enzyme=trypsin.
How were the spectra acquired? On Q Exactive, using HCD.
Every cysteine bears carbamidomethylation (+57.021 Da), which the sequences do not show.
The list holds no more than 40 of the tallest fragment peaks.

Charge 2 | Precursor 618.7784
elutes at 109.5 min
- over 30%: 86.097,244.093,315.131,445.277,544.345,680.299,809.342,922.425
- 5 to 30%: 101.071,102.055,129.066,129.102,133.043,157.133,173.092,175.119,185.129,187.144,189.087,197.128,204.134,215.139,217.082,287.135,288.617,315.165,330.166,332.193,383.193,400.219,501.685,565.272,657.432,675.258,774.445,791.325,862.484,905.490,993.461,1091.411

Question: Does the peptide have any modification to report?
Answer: Modifications to report: none.

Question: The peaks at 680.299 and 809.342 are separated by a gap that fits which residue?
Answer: Between the peaks lies a gap of 129.043, matching glutamate (E), for which the residue mass is 129.043.

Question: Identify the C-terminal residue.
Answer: Residue: arginine (R).

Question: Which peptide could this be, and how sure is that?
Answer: AGDALEDFQDR
Match probability: 99%

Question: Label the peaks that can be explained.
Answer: 175.119 y1 +R; 565.272 y4 +FQD; 680.299 y5 +D; 809.342 y6 +E; 922.425 y7 +L; 993.461 y8 +A; 129.066 b2 +AG; 244.093 b3 +D; 315.131 b4 +A; 791.325 y6-H2O; 101.071 a2; 287.135 a4; 157.133 int(AL-CO); 185.129 int(AL); 86.097 imm. L/I; 102.055 imm. E